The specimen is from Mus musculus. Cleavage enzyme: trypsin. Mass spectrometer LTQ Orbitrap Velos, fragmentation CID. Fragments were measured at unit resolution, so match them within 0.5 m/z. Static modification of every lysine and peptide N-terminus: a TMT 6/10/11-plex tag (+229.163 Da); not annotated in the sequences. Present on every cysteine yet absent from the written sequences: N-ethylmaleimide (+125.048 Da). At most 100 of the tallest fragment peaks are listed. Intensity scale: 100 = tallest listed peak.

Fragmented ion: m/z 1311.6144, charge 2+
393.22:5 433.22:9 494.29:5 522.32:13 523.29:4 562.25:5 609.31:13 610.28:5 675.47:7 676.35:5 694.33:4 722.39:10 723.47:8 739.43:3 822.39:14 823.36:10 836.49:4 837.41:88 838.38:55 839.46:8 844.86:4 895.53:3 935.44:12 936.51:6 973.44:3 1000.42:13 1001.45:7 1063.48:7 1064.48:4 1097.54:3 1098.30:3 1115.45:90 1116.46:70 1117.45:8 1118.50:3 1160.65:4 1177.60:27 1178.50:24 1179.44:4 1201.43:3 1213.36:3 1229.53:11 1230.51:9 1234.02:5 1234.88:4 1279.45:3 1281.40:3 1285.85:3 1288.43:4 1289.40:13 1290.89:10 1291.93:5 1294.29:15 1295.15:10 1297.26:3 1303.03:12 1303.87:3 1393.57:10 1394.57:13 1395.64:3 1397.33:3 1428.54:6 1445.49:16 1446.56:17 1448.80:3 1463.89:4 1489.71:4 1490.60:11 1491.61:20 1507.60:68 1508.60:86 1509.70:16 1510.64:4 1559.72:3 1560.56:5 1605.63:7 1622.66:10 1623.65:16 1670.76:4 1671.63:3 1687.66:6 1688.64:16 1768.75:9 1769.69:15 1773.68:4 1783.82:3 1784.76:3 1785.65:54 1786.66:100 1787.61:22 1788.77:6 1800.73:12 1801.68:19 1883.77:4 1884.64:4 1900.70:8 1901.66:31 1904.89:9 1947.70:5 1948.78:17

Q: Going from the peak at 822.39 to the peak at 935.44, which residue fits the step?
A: The gap equals 113.05 and corresponds to leucine or isoleucine (L/I), which has a residue mass of 113.08.

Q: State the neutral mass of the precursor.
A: That works out to 2621.214 Da: (m/z − 1.00728) × 2.

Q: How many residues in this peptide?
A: Number of residues: 19.

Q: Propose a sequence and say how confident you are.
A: YESLDYDNSENQLFLEEER
Conf.: confident

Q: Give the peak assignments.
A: 393.22 is b1; 433.22 is y3; 494.29 is a2; 522.32 is b2; 523.29 is b2 M+1; 562.25 is y4; 609.31 is b3; 610.28 is b3 M+1; 694.33 is a4; 722.39 is b4; 822.39 is y6; 823.36 is y6 M+1; 837.41 is b5; 838.38 is b5 M+1; 935.44 is y7; 936.51 is y7 M+1; 1000.42 is b6; 1001.45 is b6 M+1; 1063.48 is y8; 1064.48 is y8 M+1; 1097.54 is b7-H2O; 1115.45 is b7; 1116.46 is b7 M+1; 1177.60 is y9; 1178.50 is y9 M+1; 1201.43 is a8; 1229.53 is b8; 1230.51 is b8 M+1; 1393.57 is y11; 1428.54 is b10-NH3; 1445.49 is b10; 1446.56 is b10 M+1; 1489.71 is y12-H2O; 1490.60 is y12-NH3; 1507.60 is y12; 1559.72 is b11; 1605.63 is y13-NH3; 1622.66 is y13; 1670.76 is b12-NH3; 1671.63 is b12-NH3 M+1; 1687.66 is b12; 1768.75 is y14-NH3; 1783.82 is b13-NH3; 1784.76 is b13-NH3 M+1; 1785.65 is y14; 1800.73 is b13; 1883.77 is y15-NH3; 1884.64 is y15-NH3 M+1; 1900.70 is y15; 1947.70 is b14

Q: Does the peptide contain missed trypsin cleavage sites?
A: The peptide contains none.

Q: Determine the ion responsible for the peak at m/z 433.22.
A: Peak at m/z 433.22, assigned y3: the last 3 residues (EER), charge 1+.

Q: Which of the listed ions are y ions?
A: y3, y4, y6, y7, y8, y9, y11, y12, y13, y14 and y15.

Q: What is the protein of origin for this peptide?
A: H(+)/Cl(-) exchange transporter 7 (Clcn7, O70496), residues 92 to 110.